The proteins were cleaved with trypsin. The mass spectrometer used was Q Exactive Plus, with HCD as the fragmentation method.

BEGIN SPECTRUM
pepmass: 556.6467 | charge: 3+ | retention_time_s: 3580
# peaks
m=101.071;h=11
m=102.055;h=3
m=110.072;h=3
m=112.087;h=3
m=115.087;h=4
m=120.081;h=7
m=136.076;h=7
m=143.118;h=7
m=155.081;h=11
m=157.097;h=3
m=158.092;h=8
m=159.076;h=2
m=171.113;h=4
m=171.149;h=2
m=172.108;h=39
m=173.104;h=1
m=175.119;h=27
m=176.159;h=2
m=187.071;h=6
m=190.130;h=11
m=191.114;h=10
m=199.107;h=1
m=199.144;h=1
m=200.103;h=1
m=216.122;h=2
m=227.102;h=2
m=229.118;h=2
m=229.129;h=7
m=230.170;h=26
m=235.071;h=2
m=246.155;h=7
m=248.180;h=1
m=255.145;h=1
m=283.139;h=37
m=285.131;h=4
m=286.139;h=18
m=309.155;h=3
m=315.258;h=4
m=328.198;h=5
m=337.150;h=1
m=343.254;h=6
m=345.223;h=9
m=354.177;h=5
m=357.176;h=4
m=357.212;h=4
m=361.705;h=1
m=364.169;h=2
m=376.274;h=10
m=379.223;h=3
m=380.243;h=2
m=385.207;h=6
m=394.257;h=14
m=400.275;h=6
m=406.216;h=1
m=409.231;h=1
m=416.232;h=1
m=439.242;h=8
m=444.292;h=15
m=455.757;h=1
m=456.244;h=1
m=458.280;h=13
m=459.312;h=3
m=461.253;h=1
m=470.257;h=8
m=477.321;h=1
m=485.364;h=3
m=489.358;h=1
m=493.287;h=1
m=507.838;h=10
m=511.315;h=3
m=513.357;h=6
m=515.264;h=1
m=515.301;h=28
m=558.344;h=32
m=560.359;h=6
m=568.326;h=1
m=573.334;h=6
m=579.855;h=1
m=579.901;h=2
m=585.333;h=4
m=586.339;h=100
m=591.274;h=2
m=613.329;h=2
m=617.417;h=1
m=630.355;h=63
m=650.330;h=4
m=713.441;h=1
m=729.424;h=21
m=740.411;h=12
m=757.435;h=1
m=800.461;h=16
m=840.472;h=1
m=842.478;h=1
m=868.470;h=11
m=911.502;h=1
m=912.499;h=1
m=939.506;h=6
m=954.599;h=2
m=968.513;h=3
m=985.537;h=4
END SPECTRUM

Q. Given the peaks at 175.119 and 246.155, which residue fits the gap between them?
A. Taking the difference yields 71.036, in agreement with alanine (A), residue mass 71.037.

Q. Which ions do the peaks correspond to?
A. immonium Q = 101.071; immonium E = 102.055; immonium R-NH3 = 112.087; AV-CO internal = 143.118; PG internal = 155.081; VG internal = 157.097; y1-NH3 = 158.092; GE-CO internal = 159.076; AV internal = 171.113; VV-CO internal = 171.149; QA-CO internal = 172.108; y1 = 175.119; GE internal = 187.071; VV internal = 199.144; QA internal = 200.103; EV internal = 229.118; y2-NH3 = 229.129; whole tag = 230.170; y2 = 246.155; PGQ internal = 283.139; VGE internal = 286.139; a1 = 315.258; y3-NH3 = 328.198; b1 = 343.254; y3 = 345.223; APGQ internal = 354.177; AVGE internal = 357.176; VGEV internal = 385.207; y4 = 444.292; y9-H2O 2+ = 455.757; b2 = 458.280; b3 = 515.301; a4 = 558.344; b4-H2O = 568.326; y5 = 573.334; b4 = 586.339; y6-NH3 = 613.329; y6 = 630.355; y7 = 729.424; b6 = 740.411; y8 = 800.461; a7 = 840.472; b7 = 868.470; b8 = 939.506; y10-NH3 = 968.513; y10 = 985.537

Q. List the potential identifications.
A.
1. [TMT6plex]-LDGAPGQAVGEVVAR [99%]

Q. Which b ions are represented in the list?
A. b1, b2, b3, b4, b6, b7 and b8.